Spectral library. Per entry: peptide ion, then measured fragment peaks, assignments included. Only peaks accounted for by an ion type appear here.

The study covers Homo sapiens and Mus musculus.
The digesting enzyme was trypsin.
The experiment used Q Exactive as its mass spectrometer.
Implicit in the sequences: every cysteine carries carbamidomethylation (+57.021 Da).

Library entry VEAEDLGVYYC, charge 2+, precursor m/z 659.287
102.055 : 56 (E immonium); 133.043 : 135 (C(cam) immonium); 136.075 : 749 (Y immonium); 179.048 : 999 (y(1)); 201.123 : 104 (a(2)); 229.118 : 131 (b(2));
270.181 : 23 (internal-LGV); 286.139 : 35 (internal-DLG); 300.157 : 47 (b(3)); 316.113 : 46 (internal-AED); 320.159 : 52 (internal-GVY); 342.111 : 498 (y(2));
385.207 : 48 (internal-DLGV); 415.180 : 19 (internal-EDLG); 429.196 : 32 (b(4)); 445.155 : 26 (internal-EAED); 505.174 : 82 (y(3)); 526.211 : 20 (b(5)-H2O);
544.225 : 33 (b(5)); 657.306 : 19 (b(6)); 696.316 : 31 (b(7)-H2O); 714.330 : 88 (b(7)); 813.394 : 56 (b(8))
ID confidence: 0.99

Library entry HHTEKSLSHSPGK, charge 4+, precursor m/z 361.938
102.055 : 106 (E immonium); 110.071 : 864 (H immonium); 129.102 : 999 (y(1)-H2O); 130.086 : 160 (y(1)-NH3); 138.066 : 69 (b(2)++); 147.112 : 197 (y(1));
151.096 : 61 (y(3)++); 155.081 : 38 (internal-PG); 157.097 : 52 (internal-SP-CO); 173.128 : 218 (internal-SL-CO); 185.092 : 49 (internal-SP); 186.123 : 75 (y(2)-H2O);
187.108 : 31 (y(2)-NH3); 201.123 : 47 (internal-SL); 204.134 : 252 (y(2)); 225.098 : 71 (internal-SH); 239.114 : 97 (internal-HT); 247.129 : 40 (a(2));
263.141 : 67 (y(5)++); 275.124 : 356 (b(2)); 297.653 : 49 (y(6)-H2O++); 301.186 : 390 (y(3)); 306.658 : 63 (y(6)++); 312.129 : 39 (internal-SHS);
317.158 : 31 (b(5)++); 353.177 : 115 (b(9)+++); 357.435 : 165 (parent-H2O++++); 357.684 : 142 (parent-NH3++++); 370.206 : 30 (y(4)-H2O); 376.173 : 64 (b(3));
382.187 : 40 (b(10)+++); 382.520 : 45 (b(10)+++ isotope); 388.218 : 183 (y(4)); 397.708 : 53 (y(8)-H2O++); 406.713 : 54 (y(8)++); 433.550 : 35 (b(12)+++);
436.560 : 29 (y(12)+++); 451.725 : 29 (b(8)-H2O++); 460.731 : 35 (b(8)++); 470.763 : 40 (y(9)++); 487.204 : 36 (b(4)-H2O); 505.214 : 60 (b(4));
507.262 : 30 (y(5)-H2O); 520.257 : 39 (b(9)-H2O++); 529.257 : 92 (b(9)++); 572.774 : 32 (b(10)++); 594.300 : 34 (y(6)-H2O); 612.305 : 66 (y(6))
ID confidence: 0.99

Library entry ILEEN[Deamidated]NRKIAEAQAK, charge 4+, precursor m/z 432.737
129.102 : 999 (y(1)-H2O); 130.086 : 278 (y(1)-NH3); 147.112 : 419 (y(1)); 199.180 : 529 (a(2)); 201.123 : 92 (y(2)-NH3); 218.149 : 266 (y(2));
227.175 : 153 (b(2)); 376.887 : 152 (y(10)+++); 415.229 : 118 (y(11)+++); 417.242 : 189 (y(4)); 458.244 : 92 (y(12)+++); 501.260 : 103 (y(13)+++);
514.273 : 92 (internal-N[Deamidated]NRK); 538.952 : 162 (y(14)+++); 539.288 : 243 (y(14)+++ isotope); 546.287 : 122 (y(5)); 564.826 : 657 (y(10)++); 617.326 : 277 (y(6));
622.343 : 593 (y(11)++); 677.856 : 127 (y(12)-H2O++); 686.861 : 556 (y(12)++); 742.381 : 112 (y(13)-H2O++); 742.877 : 134 (y(13)-H2O++ isotope); 751.381 : 476 (y(13)++)
ID confidence: 0.95